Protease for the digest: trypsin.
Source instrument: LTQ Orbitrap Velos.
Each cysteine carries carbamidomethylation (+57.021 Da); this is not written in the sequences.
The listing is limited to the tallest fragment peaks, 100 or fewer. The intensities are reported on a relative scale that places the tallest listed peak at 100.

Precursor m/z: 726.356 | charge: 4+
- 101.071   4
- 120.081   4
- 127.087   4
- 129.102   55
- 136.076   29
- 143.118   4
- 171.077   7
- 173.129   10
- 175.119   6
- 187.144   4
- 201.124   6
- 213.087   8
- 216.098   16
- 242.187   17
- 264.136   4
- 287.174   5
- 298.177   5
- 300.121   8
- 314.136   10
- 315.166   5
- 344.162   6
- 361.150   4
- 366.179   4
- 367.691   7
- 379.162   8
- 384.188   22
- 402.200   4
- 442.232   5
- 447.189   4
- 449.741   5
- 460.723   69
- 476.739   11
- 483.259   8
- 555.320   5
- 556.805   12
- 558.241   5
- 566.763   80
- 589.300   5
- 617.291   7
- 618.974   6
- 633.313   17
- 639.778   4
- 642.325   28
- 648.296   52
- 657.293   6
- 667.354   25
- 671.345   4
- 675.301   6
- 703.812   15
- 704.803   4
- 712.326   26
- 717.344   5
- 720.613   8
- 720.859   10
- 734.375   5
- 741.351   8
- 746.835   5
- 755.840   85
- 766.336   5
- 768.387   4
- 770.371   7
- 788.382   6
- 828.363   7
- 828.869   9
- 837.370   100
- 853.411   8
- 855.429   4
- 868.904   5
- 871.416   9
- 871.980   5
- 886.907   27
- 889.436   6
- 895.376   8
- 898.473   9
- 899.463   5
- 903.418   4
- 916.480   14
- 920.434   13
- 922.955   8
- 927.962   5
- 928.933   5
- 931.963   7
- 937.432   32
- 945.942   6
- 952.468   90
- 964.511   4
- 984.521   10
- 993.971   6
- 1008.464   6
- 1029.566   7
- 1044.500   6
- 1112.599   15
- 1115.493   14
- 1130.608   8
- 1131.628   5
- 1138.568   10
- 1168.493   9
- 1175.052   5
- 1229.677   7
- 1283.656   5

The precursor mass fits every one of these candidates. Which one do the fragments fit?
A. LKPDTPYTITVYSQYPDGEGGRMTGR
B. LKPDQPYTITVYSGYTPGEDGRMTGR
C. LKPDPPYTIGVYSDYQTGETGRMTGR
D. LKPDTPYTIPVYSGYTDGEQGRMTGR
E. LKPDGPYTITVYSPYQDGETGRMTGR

Answer A: LKPDTPYTITVYSQYPDGEGGRMTGR. Tally of matched b and y ions: 20 for A, 2 for B, 3 for C, 8 for D and 2 for E.

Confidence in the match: very strong
Matched peaks: {"101.071": "imm(Q)", "136.076": "imm(Y)", "173.129": "internal TV-CO", "175.119": "y1", "201.124": "internal TV", "213.087": "internal PD", "216.098": "internal SQ", "242.187": "b2", "314.136": "internal PDT", "361.150": "internal YSQ-H2O", "367.691": "y7++", "379.162": "internal YSQ", "442.232": "internal KPDT", "449.741": "b8-H2O++", "460.723": "y9++", "555.320": "b5", "556.805": "b10-H2O++", "566.763": "y11++", "639.778": "y12-NH3++", "648.296": "y12++", "675.301": "internal PDTPYT", "703.812": "y13-NH3++", "712.326": "y13++", "717.344": "y7-NH3", "734.375": "y7", "746.835": "y14-H2O++", "755.840": "y14++", "828.363": "y15-H2O++", "828.869": "y15-H2O++ isotope", "837.370": "y15++", "886.907": "y16++", "898.473": "b8-H2O", "903.418": "y9-NH3", "916.480": "b8", "920.434": "y9", "937.432": "y17++", "993.971": "y18++", "1029.566": "b9", "1044.500": "y19++", "1112.599": "b10-H2O", "1115.493": "y11-NH3", "1130.608": "b10", "1229.677": "b11"}